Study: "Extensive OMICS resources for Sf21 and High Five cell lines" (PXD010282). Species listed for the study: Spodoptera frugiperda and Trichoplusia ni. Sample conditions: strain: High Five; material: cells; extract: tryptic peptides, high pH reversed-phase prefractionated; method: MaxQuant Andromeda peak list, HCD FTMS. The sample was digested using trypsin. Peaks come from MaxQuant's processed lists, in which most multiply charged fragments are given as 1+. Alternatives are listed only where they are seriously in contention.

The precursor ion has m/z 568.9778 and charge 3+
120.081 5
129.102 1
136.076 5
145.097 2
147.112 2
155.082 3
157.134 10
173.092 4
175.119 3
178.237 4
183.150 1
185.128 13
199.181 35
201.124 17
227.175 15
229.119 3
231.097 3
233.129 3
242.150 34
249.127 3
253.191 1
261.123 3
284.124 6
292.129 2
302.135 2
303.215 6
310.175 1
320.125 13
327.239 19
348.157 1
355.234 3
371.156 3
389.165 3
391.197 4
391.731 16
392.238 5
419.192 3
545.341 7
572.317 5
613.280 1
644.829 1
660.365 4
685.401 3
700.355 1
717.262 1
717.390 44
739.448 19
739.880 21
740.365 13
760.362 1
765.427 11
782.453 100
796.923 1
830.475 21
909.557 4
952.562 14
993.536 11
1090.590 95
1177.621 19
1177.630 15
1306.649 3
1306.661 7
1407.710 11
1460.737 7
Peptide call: LLATESPYIGDIEKR
Chance of being right: 99%
Chemical formula: C76H125N19O25
Bond coverage: 12 of 14
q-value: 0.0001
Residues whose order the peaks leave open: I12-E13
Fragment ions:
  136.076 imm. Y
  145.097 internal AT-CO
  155.082 internal AT-H2O
  157.134 internal LA-CO
  173.092 internal AT
  175.119 y1
  185.128 internal LA
  199.181 a2
  201.124 internal DI-CO
  227.175 b2
  229.119 internal DI
  231.097 internal TE
  233.129 internal PY-CO
  261.123 internal PY
  284.124 internal ATE-H2O
  302.135 internal ATE
  303.215 y2
  348.157 internal SPY
  389.165 internal ATES
  545.341 y4
  644.829 y11-H2O²⁺
  660.365 y5
  717.390 y6
  739.880 y13²⁺
  830.475 y7
  993.536 y8
  1090.590 y9
  1177.621 y10
  1306.661 y11
  1407.710 y12
  1460.737 y13-H2O